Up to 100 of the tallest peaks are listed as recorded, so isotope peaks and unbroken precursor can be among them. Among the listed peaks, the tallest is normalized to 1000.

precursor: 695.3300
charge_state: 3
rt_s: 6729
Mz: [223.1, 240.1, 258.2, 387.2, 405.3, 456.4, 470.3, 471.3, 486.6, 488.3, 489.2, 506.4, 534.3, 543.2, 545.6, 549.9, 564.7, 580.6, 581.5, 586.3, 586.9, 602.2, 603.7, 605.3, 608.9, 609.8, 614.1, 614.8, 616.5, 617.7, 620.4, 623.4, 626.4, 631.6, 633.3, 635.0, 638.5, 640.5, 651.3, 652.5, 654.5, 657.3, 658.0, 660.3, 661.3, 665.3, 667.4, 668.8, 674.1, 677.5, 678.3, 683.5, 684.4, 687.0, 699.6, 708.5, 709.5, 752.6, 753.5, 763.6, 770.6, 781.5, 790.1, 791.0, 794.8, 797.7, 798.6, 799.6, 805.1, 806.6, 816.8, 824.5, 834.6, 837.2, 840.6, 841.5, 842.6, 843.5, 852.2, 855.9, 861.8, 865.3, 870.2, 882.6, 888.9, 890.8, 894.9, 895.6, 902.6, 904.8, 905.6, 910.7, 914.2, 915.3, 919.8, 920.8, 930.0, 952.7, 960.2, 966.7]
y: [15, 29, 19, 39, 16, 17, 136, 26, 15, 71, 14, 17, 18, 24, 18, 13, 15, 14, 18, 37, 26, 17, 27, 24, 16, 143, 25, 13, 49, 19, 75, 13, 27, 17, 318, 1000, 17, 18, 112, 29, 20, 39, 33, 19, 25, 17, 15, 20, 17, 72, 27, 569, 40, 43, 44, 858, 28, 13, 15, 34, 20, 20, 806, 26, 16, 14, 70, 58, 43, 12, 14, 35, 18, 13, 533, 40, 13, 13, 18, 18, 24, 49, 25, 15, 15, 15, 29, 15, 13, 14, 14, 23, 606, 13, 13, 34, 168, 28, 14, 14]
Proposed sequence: EQFTYFPNFFHQTGQGK(+8.01)
Posterior probability: 99%
Formula: C92[13C]6H130N22[15N]2O27
Intensity explained: 58%
Cleavages seen: 8 of 16
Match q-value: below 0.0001
From protein: Lipoteichoic acid synthase (ltaS, Q99VQ4)
Residues: 283-299
Protein's organism: Staphylococcus aureus
Measured neutral mass: 2082.968 Da
Order not shown by the fragments: E1-Q2, N8-F10, Q12-K17
Marked peaks:
y6	626.4
y10++	586.3
y11++	635.0
y12++	708.5
y13++	790.1
y14++	840.6
y15++	914.2
y15+++	609.8
b10++	661.3
b2-H2O	240.1
b3-H2O	387.2
b4-H2O	488.3
b5-H2O	651.3
b4-H2O iso1	489.2
b5-H2O iso1	652.5

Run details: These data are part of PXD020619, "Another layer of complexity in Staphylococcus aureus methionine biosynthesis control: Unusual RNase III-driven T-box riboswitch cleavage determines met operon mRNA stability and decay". The biological material was derived from Staphylococcus aureus subsp. aureus str. Newman. Enzyme: trypsin. Ions fragmented via CID. Low-resolution MS/MS; allow 0.5 m/z on fragment masses.